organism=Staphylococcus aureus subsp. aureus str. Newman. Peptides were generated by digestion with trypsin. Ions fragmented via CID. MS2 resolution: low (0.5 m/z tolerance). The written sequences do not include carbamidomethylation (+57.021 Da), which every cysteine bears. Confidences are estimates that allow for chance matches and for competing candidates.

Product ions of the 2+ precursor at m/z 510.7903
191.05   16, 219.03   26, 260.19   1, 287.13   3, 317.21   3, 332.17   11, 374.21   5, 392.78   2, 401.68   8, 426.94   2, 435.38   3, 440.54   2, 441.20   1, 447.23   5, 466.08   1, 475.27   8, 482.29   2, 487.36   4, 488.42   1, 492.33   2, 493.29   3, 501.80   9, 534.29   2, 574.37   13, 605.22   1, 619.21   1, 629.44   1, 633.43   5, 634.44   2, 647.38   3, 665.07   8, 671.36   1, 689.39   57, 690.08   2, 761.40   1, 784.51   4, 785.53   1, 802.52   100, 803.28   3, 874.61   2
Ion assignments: y(2) at 260.19 | y(3) at 374.21 | y(4) at 487.36 | y(5) at 574.37 | y(6) at 689.39 | y(7) at 802.52 | y(7)^2 at 401.68 | y(8)^2 at 475.27 | b(2) at 219.03 | b(3) at 332.17 | b(4) at 447.23 | b(5) at 534.29 | b(6) at 647.38 | b(7) at 761.40 | b(8) at 874.61 | y(7)-18 at 784.51 | a(2) at 191.05 | parent-18^2 at 501.80 | y(4) isotope at 488.42
Sequence: AFLDSLNIK
P(correct): 0.99
Error: +0.9 ppm
Cleavages seen: 8 of 8
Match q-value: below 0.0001
From protein: Uncharacterized hydrolase SAV1398 (SAV1398, Q99U87)
Measured neutral mass: 1019.566 Da
Order not fixed by the main ion series: none